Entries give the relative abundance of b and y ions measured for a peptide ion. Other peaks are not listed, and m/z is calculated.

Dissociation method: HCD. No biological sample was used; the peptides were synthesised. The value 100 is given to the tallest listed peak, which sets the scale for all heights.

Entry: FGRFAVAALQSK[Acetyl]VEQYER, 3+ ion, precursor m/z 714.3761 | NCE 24
• 175.119 11 <y1>
• 304.162 10 <y2>
• 375.208 6 <b7++>
• 410.727 25 <b8++>
• 467.225 19 <y3>
• 497.254 5 <y7++>
• 531.298 9 <b10++>
• 540.770 10 <y8++>
• 574.814 10 <b11++>
• 595.283 29 <y4>
• 604.799 11 <y9++>
• 661.341 10 <y10++>
• 678.372 23 <b6>
• 709.401 24 <b13++>
• 724.326 100 <y5>
• 749.409 21 <b7>
• 773.922 17 <b14++>
• 820.446 87 <b8>
• 823.394 87 <y6>
• 933.531 49 <b9>
• 993.500 31 <y7>
• 1061.589 33 <b10>
• 1080.532 79 <y8>
• 1148.621 9 <b11>
• 1208.591 38 <y9>

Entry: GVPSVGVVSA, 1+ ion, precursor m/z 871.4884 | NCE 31
• 157.097 10 <b2>
• 341.182 50 <b4>
• 440.250 100 <b5>
• 497.272 35 <b6>
• 596.340 56 <b7>
• 695.409 16 <b8>
• 715.398 90 <y8>

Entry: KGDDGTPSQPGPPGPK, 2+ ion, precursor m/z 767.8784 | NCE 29
• 147.113 5 <y1>
• 186.124 5 <b2>
• 244.166 8 <y2>
• 301.151 14 <b3>
• 301.187 6 <y3>
• 398.240 16 <y4>
• 416.178 35 <b4>
• 481.259 4 <y10++>
• 495.293 29 <y5>
• 552.314 11 <y6>
• 574.247 41 <b6>
• 649.367 76 <y7>
• 758.332 6 <b8>
• 886.390 32 <b9>
• 961.510 100 <y10>
• 1040.464 13 <b11>
• 1062.558 4 <y11>
• 1119.579 30 <y12>
• 1234.606 10 <y13>
• 1291.591 5 <b14>
• 1406.655 17 <y15>

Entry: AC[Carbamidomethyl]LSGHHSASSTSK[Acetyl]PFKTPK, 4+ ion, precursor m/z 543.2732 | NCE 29
• 147.113 6 <y1>
• 232.075 51 <b2>
• 244.166 15 <y2>
• 345.159 4 <b3>
• 345.213 6 <y3>
• 359.218 26 <y6++>
• 425.685 2 <b8++>
• 432.191 1 <b4>
• 444.271 5 <y7++>
• 473.308 4 <y4>
• 487.787 6 <y8++>
• 504.719 5 <b10++>
• 515.607 5 <y14+++>
• 538.311 6 <y9++>
• 561.293 7 <y15+++>
• 580.301 8 <y16+++>
• 581.827 2 <y10++>
• 609.311 55 <y17+++>
• 620.377 5 <y5>
• 625.343 8 <y11++>
• 642.275 6 <b13++>
• 647.006 100 <y18+++>
• 660.862 8 <y12++>
• 700.349 16 <y19+++>
• 704.378 16 <y13++>
• 717.429 63 <y6>
• 763.330 1 <b7>
• 772.907 16 <y14++>
• 869.947 3 <y16++>
• 887.535 2 <y7>
• 913.463 5 <y17++>
• 974.567 4 <y8>

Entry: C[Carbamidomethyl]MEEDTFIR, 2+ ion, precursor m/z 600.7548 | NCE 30
• 175.119 20 <y1>
• 288.203 3 <y2>
• 292.078 19 <b2>
• 421.121 15 <b3>
• 435.271 9 <y3>
• 536.319 22 <y4>
• 651.346 28 <y5>
• 780.389 40 <y6>
• 909.431 100 <y7>
• 1040.472 16 <y8>

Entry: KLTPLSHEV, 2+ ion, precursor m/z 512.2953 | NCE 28
• 118.086 2 <y1>
• 242.186 27 <b2>
• 247.129 5 <y2>
• 341.182 6 <y6++>
• 343.234 32 <b3>
• 384.188 20 <y3>
• 389.235 24 <b7++>
• 391.706 6 <y7++>
• 453.756 70 <b8++>
• 471.220 21 <y4>
• 553.371 4 <b5>
• 584.304 5 <y5>
• 640.403 9 <b6>
• 681.357 100 <y6>
• 777.462 18 <b7>
• 782.404 85 <y7>
• 895.488 30 <y8>
• 906.504 2 <b8>